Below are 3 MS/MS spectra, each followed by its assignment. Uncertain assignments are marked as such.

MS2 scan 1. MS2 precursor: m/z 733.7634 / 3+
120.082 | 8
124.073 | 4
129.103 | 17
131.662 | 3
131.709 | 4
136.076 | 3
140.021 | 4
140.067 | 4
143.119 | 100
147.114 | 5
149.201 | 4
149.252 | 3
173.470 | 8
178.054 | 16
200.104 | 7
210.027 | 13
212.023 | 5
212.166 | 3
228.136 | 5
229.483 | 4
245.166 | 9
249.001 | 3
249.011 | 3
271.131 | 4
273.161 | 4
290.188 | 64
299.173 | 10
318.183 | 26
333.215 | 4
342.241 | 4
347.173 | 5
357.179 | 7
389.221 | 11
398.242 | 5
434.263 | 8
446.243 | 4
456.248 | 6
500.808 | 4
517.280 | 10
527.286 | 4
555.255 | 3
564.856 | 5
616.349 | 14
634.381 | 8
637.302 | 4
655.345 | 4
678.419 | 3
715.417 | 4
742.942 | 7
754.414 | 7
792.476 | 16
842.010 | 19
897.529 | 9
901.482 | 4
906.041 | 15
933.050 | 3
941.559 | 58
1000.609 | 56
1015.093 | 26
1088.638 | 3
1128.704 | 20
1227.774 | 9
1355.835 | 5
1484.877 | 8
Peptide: [Carbamidomethyl]-IFAQVVEQVKPAVVSITSVK (confidence 80%); alternatively none of these (confidence 20%)
Marked peaks: {"imm F": 120.08, "y1-H2O": 129.10, "a1": 143.12, "y1": 147.11, "internal-AQ": 200.10, "internal-QV": 228.14, "a2": 290.19, "internal-AQV": 299.17, "b2": 318.18, "y3": 333.22, "internal-FAQ": 347.17, "internal-VEQ": 357.18, "b3": 389.22, "internal-AQVV": 398.24, "y4": 434.26, "internal-FAQV": 446.24, "internal-QVVE": 456.25, "y10^2": 500.81, "b4": 517.28, "y11^2": 564.86, "b5": 616.35, "y6": 634.38, "y13^2": 678.42, "b6": 715.42, "y14^2": 742.94, "y15^2": 792.48, "y16^2": 842.01, "y17-NH3^2": 897.53, "y17^2": 906.04, "y18-NH3^2": 933.05, "y18^2": 941.56, "y10": 1000.61, "y19^2": 1015.09, "y11": 1128.70, "y12": 1227.77, "y13": 1355.84, "y14": 1484.88}

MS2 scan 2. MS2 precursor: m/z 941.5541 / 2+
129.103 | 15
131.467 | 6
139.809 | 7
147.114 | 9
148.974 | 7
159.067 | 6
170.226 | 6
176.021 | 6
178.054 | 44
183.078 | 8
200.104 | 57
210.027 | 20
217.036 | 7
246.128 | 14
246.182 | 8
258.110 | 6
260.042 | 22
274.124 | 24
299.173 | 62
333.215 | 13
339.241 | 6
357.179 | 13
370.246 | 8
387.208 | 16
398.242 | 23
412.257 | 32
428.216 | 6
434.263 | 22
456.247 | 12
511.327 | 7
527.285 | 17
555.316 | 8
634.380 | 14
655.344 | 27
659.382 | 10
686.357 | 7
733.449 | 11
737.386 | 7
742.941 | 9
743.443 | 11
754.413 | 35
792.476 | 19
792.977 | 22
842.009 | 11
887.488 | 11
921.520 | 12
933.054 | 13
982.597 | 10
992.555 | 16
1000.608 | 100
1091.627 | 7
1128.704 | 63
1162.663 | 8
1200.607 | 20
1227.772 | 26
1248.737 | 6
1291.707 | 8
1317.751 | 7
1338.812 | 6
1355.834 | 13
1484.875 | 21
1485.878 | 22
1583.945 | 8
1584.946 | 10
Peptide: AQVVEQVKPAVVSITSVK (confidence 99%)
Marked peaks: {"y1-H2O": 129.10, "y1": 147.11, "b2-NH3": 183.08, "b2": 200.10, "y2": 246.18, "internal-EQ": 258.11, "b3": 299.17, "y3": 333.22, "internal-VEQ": 357.18, "a4": 370.25, "b4": 398.24, "y4": 434.26, "internal-QVVE": 456.25, "b5": 527.29, "y6": 634.38, "b6": 655.34, "b13-H2O^2": 659.38, "y7": 733.45, "b7-NH3": 737.39, "y14^2": 742.94, "y14^2+i": 743.44, "b7": 754.41, "y15^2": 792.48, "y15^2+i": 792.98, "y16^2": 842.01, "precursor-NH3^2": 933.05, "y10-H2O": 982.60, "y10": 1000.61, "y11": 1128.70, "y12": 1227.77, "b12": 1248.74, "b13-H2O": 1317.75, "y13-NH3": 1338.81, "y13": 1355.83, "y14": 1484.88, "y14+i": 1485.88, "y15": 1583.95, "y15+i": 1584.95}

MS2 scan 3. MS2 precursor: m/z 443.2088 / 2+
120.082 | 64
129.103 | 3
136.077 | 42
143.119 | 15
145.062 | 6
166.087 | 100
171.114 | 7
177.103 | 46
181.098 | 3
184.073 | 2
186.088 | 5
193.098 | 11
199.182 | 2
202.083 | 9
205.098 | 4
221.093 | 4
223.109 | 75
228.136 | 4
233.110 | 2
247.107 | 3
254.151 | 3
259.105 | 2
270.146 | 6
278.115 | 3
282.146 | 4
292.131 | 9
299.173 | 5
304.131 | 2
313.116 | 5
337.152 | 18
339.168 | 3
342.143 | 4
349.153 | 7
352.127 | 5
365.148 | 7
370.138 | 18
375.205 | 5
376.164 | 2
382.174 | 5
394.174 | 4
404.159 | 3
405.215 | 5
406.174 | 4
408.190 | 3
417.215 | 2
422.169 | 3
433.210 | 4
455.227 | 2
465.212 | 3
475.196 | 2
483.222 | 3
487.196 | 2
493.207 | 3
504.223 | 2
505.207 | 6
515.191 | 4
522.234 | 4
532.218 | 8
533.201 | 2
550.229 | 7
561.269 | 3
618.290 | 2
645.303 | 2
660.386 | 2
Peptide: SGGYQGIGF (confidence 99%)
Marked peaks: {"imm F": 120.08, "imm Y": 136.08, "internal-GI-CO": 143.12, "b2": 145.06, "y1": 166.09, "internal-GI": 171.11, "b3-H2O": 184.07, "internal-QG": 186.09, "internal-GY-CO": 193.10, "b3": 202.08, "y2-H2O": 205.10, "internal-GY": 221.09, "y2": 223.11, "internal-GIG": 228.14, "internal-GGY": 278.12, "internal-YQ": 292.13, "internal-QGI": 299.17, "a4": 337.15, "internal-GYQ": 349.15, "b4": 365.15, "y4-H2O": 375.21, "internal-GGYQ": 406.17, "a5": 465.21, "b5-H2O": 475.20, "b5": 493.21, "a6": 522.23, "b6-H2O": 532.22, "b6-NH3": 533.20, "b6": 550.23, "b7-H2O": 645.30}

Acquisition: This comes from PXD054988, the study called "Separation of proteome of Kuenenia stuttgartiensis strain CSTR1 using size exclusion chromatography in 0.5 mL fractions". Organism of origin: Candidatus Kuenenia stuttgartensis. French press lysis, SEC (Superdex 200, 100 mM ammonium bicarbonate), GAPDH internal standard, DTT/IAA, trypsin digestion, C18 desalting, nano-LC-MS/MS on Orbitrap Fusion, 60 min gradient. Proteins were cut into peptides with trypsin. The instrument was Orbitrap Fusion, and the fragmentation method was HCD.